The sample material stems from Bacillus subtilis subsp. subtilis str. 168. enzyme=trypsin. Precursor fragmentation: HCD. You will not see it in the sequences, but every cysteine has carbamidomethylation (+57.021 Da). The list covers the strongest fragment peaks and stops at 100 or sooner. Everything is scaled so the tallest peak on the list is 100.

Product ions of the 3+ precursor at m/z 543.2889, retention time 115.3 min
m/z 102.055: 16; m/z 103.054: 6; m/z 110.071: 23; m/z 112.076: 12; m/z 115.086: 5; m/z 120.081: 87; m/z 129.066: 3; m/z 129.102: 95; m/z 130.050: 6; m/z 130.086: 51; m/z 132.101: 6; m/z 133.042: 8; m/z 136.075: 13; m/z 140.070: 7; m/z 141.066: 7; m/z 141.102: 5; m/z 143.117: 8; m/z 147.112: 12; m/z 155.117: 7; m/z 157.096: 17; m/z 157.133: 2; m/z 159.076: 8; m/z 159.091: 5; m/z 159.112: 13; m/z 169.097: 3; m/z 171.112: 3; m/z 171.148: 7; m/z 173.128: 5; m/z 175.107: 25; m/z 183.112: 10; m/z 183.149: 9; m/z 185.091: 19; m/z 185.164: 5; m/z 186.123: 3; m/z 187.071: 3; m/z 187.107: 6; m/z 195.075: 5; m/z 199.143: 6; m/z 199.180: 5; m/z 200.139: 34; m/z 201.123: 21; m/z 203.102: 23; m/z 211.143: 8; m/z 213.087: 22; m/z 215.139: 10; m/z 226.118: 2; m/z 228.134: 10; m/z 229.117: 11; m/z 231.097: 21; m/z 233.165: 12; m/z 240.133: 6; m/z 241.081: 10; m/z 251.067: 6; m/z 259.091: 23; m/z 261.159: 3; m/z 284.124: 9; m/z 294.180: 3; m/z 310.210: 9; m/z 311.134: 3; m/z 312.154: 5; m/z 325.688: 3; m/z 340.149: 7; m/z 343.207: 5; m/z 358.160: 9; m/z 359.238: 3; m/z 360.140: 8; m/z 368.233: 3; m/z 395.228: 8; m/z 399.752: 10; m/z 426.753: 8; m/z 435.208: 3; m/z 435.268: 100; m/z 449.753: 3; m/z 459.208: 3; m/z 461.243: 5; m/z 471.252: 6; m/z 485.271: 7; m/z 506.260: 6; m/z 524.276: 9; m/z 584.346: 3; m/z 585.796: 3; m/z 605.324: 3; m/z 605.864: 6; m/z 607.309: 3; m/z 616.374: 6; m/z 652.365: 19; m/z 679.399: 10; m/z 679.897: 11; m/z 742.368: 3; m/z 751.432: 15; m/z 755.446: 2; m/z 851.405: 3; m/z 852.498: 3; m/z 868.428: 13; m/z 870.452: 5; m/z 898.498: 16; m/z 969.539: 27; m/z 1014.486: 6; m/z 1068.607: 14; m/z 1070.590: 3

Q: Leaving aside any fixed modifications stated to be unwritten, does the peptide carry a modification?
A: None to report.

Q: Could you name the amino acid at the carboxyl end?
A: Lysine [K].

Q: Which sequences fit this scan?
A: TTEEVVAFVKETFK, probability 0.99

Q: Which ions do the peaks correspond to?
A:
- 147.112: y1
- 294.180: y2
- 395.228: y3
- 652.365: y5
- 751.432: y6
- 898.498: y7
- 449.753: y7^2
- 969.539: y8
- 485.271: y8^2
- 1068.607: y9
- 584.346: y10^2
- 203.102: b2
- 129.102: y1-H2O
- 130.086: y1-NH3
- 506.260: y4-H2O
- 185.091: b2-H2O
- 175.107: a2
- 340.149: internal EEV-H2O
- 358.160: internal EEV
- 360.140: internal TEE
- 459.208: internal TEEV
- 102.055: imm(E)
- 120.081: imm(F)

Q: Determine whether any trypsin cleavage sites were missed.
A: 1; cleavage was missed after K10.